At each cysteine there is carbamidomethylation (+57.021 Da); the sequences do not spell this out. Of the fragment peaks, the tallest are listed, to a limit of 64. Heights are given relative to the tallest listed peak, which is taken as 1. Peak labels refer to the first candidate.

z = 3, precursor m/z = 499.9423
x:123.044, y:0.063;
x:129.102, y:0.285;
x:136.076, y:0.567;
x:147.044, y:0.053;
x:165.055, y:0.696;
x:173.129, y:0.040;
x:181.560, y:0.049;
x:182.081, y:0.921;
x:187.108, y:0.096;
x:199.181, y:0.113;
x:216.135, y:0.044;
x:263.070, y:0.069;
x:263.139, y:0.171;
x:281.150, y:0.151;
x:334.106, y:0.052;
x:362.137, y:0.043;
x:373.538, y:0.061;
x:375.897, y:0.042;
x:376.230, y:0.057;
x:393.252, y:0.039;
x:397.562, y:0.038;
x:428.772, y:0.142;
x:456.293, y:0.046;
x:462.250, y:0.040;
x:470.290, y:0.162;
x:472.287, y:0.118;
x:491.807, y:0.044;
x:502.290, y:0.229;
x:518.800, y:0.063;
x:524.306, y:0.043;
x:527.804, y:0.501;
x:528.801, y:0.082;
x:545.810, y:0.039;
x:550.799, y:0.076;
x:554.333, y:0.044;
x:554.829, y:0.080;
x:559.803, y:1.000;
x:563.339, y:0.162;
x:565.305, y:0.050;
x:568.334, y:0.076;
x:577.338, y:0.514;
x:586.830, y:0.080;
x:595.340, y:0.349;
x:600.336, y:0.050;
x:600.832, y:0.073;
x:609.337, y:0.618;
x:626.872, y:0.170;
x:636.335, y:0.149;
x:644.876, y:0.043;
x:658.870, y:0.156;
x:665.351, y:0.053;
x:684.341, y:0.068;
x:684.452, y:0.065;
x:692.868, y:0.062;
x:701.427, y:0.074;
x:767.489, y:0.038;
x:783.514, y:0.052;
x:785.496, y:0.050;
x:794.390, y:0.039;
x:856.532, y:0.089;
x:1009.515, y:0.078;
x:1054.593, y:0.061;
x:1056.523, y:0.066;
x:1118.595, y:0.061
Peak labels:
182.081	y1
281.150	y2
684.452	b6
785.496	b7
393.252	b7 2+
856.532	b8
428.772	b8 2+
502.290	b9 2+
1118.595	b10
559.803	b10 2+
609.337	b11 2+
658.870	b12 2+
263.139	y2-H2O
767.489	b7-H2O
1054.593	b10-CH4SO
550.799	b10-H2O 2+
600.336	b11-H2O 2+
263.070	int M[Oxidation]D
334.106	int AM[Oxidation]D
362.137	int M[Oxidation]DV
136.076	Y immonium
600.832	b11-H2O 2+ M+1
Assignment: AKRKTVTAM[Oxidation]DVVY
How sure: very strong, 99%
Mods: oxidation on M9 | Chemical formula: C65H112N18O20S | Precursor mass error: +2.0 ppm | Explained intensity: 49% | From protein: Histone H4 (H4C1, P62805) | Protein's organism: Homo sapiens | Peptide ends: one end was not made by the enzyme | Order not shown by the fragments: A1-V6

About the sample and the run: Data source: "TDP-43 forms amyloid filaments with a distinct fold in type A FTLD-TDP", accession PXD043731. The material is from Homo sapiens. Digestion protease: chymotrypsin. Measured on Orbitrap Eclipse (HCD).